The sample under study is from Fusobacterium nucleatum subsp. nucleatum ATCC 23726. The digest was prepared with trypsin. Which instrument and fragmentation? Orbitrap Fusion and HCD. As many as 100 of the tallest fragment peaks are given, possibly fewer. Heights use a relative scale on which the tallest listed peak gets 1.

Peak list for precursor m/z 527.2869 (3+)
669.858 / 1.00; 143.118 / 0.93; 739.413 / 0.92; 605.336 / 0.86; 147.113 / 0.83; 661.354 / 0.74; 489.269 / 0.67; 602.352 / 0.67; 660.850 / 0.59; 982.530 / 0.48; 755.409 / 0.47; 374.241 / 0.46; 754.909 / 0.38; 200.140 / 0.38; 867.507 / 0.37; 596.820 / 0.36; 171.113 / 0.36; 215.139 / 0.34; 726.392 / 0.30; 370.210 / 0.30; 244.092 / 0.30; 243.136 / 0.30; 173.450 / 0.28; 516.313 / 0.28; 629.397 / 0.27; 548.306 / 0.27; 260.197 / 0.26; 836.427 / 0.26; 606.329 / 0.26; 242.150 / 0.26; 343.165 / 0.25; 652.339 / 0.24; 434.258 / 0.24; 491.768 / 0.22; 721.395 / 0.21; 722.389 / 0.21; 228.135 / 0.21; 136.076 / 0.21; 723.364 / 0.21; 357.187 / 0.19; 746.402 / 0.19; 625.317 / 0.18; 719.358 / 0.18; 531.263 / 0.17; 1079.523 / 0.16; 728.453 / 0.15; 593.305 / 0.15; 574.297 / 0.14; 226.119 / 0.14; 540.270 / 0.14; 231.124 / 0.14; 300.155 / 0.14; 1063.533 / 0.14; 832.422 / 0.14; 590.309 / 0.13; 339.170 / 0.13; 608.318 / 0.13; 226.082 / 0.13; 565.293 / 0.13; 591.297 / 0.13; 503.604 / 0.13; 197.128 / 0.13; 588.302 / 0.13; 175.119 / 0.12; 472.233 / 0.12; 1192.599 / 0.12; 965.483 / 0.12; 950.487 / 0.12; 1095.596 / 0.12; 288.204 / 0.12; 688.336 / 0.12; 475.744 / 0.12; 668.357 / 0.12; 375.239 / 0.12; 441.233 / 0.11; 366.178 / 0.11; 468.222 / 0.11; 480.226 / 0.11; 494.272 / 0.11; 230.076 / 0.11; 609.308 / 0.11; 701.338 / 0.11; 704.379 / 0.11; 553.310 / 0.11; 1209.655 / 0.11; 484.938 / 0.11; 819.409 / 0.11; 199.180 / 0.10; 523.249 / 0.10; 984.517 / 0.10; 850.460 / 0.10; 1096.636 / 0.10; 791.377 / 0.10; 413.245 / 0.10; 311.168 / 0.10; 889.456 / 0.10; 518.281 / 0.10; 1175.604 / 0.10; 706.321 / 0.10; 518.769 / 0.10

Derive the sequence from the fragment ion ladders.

Charge 3+ and m/z 527.2869 put the neutral mass of the precursor at 1578.839 Da.

y series, reading in from the C-terminus, initial value water plus a proton (19.018):
y1 147.113: +128.095 = K
y2 260.197: +113.084 = L/I
y3 374.241: +114.044 = N
y4 489.269: +115.028 = D
y5 602.352: +113.083 = L/I
y6 739.413: +137.061 = H
y7 867.507: +128.094 = K
y8 982.530: +115.023 = D
y9 1095.596: +113.066 = L/I
y10 1209.655: +114.059 = N
From the last y ion to the whole peptide (MH+): 370.19 = residues not identified by this step

That gives [370.19]NLDKHLDNLK; these steps do not settle the rest. Mass does not tell L from I, so L stands for either.

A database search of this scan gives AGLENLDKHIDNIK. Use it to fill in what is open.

Gap 370.19 -> AGLE (370.185)
The peptide's calculated mass is 1578.837 Da.

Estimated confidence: firm, 99%
Fragment annotation:
mz,ion
147.113,y1
260.197,y2
374.241,y3
489.269,y4
602.352,y5
739.413,y6
370.210,y6(2+)
867.507,y7
434.258,y7(2+)
982.530,y8
491.768,y8(2+)
1095.596,y9
548.306,y9(2+)
1209.655,y10
605.336,y10(2+)
669.858,y11(2+)
726.392,y12(2+)
754.909,y13(2+)
503.604,y13(3+)
242.150,b3
472.233,y4-NH3
721.395,y6-H2O
722.389,y6-NH3
596.820,y10-NH3(2+)
660.850,y11-H2O(2+)
661.354,y11-NH3(2+)
746.402,y13-NH3(2+)
143.118,int. GL-CO
171.113,int. GL
200.140,int. NL-CO
215.139,int. LE-CO
226.082,int. EN-H2O
228.135,int. NL
230.076,int. DN
243.136,int. LE
244.092,int. EN
300.155,int. GLE
366.178,int. HID
494.272,int. LDKH
755.409,y13(2+) iso1